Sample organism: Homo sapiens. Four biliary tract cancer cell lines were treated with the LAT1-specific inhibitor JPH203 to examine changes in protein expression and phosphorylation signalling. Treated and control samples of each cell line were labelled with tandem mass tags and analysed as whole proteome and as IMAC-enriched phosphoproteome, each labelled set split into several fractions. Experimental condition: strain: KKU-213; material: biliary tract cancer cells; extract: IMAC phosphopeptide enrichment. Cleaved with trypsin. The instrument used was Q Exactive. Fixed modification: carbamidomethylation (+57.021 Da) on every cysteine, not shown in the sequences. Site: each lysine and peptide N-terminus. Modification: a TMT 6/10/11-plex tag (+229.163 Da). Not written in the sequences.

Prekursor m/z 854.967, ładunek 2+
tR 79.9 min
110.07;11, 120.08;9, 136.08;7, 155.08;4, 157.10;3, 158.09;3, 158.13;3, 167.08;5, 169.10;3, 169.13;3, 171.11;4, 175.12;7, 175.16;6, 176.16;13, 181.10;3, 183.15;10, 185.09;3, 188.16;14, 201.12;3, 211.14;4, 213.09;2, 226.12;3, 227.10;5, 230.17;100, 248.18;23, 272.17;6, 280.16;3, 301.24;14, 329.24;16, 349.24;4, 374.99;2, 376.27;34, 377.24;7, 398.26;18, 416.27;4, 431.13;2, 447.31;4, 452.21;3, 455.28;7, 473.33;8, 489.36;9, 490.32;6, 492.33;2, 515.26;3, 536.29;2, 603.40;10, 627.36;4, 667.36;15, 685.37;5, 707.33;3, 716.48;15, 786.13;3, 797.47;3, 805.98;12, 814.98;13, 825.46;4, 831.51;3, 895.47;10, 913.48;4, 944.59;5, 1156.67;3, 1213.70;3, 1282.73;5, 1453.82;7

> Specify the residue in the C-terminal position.
Lysine, written K.

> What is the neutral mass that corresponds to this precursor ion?
That works out to 1707.919 Da: (m/z − 1.00728) × 2.

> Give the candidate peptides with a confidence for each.
VS(ph)GPDLDLNLK (near certain)

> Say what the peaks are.
y1 376.27; y2 489.36; y3 603.40; y4 716.48; y5 831.51; y6 944.59; y8 1156.67; y9 1213.70; b1 329.24; y10-H3PO4 1282.73; b2-H3PO4 398.26; b3-H3PO4 455.28; b5-H3PO4 667.36; b7-H3PO4 895.47; a1 301.24; p-H3PO4++ 805.98; cleaved tag 230.17

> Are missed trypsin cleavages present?
Missed cleavages: none.